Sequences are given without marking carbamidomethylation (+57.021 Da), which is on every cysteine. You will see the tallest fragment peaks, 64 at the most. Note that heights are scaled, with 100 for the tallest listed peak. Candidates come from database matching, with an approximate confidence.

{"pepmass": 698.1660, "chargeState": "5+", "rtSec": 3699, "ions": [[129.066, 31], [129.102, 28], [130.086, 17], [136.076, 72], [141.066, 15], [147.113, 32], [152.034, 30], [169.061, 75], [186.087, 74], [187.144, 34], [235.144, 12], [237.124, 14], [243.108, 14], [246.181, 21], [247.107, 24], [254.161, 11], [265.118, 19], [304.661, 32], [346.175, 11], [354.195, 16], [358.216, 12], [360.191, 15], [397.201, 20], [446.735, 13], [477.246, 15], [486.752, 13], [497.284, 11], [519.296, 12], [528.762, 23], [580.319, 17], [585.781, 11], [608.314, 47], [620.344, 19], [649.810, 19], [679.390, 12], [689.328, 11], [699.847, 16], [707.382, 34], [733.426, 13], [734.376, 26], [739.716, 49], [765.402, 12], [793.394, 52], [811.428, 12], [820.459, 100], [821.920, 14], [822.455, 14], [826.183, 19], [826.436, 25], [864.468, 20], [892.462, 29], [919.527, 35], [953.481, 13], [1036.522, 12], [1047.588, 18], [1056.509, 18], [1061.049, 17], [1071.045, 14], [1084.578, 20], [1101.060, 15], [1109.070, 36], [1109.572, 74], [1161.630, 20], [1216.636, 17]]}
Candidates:
1. GQPREPQVYTLPPSREEMTKNQVSLTCLVK isolated at M+1: probable
PTMs: only the fixed ones; Formula: C150H249N43O48S2; Share of listed intensity explained: 64%
Peak labels: 129.10 -> y1-18 | 130.09 -> y1-17 | 136.08 -> immonium Y | 147.11 -> y1 | 169.06 -> b2-17 | 186.09 -> b2 | 237.12 -> internal YT-28 | 243.11 -> internal NQ | 246.18 -> y2 | 247.11 -> internal YT-18 | 254.16 -> internal PR | 265.12 -> internal YT | 358.22 -> y6-18^2 | 397.20 -> b7^2 | 446.74 -> b8^2 | 519.30 -> y4 | 608.31 -> internal PREPQ | 620.34 -> y5 | 707.38 -> internal PREPQV | 733.43 -> y6 | 739.72 -> y19^3 | 765.40 -> a7 | 793.39 -> b7 | 820.46 -> y7 | 864.47 -> a8 | 892.46 -> b8 | 919.53 -> y8 | 1047.59 -> y9 | 1109.07 -> y19^2 | 1109.57 -> y19^2 13C | 1161.63 -> y10

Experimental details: The sample under study is from Homo sapiens. Conditions of this sample: clinical group: histologically normal; time: adult; material: gallbladder; extract: basic reversed-phase peptide fractionation; method: basic reversed-phase fractionation, LTQ Orbitrap Elite; fraction: 15. Digest: trypsin. The fragmentation method was HCD.